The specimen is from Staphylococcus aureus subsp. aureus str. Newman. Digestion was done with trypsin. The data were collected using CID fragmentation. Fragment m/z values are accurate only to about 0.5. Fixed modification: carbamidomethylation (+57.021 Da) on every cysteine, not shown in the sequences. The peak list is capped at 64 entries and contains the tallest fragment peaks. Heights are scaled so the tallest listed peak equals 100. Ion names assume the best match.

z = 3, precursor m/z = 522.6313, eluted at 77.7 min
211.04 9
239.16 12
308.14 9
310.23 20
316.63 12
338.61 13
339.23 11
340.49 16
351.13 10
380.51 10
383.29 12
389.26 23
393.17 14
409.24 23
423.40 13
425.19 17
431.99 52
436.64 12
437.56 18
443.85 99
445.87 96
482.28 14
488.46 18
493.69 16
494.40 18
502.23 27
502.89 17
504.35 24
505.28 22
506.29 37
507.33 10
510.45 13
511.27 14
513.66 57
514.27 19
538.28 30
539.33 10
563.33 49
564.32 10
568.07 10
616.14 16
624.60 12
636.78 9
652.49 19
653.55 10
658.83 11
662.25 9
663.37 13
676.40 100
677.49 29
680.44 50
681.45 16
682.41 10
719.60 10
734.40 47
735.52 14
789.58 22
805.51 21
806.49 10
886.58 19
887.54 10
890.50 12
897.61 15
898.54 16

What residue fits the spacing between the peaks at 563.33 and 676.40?
A difference of 113.07 is observed; it matches leucine or isoleucine (L/I), residue mass 113.08.

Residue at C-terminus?
Lysine, K.

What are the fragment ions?
y5 = 563.33 | y6 = 676.40 | y7 = 789.58 | y8 = 886.58 | y8++ = 443.85 | y12++ = 719.60 | b5 = 680.44 | b6++ = 389.26 | b7 = 890.50 | b7++ = 445.87 | b8++ = 502.23 | b9++ = 568.07 | b10++ = 624.60 | b2-H2O = 239.16 | b5-NH3 = 663.37 | y5 isotope = 564.32 | y6 isotope = 677.49 | b5 isotope = 681.45 | y8 isotope = 887.54

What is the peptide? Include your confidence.
KKYEMPIIMLTAK
ID confidence: secure, 99%

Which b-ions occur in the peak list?
b5, b6, b7, b8, b9 and b10.

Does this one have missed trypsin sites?
The number of missed sites is 2: after K1 and K2.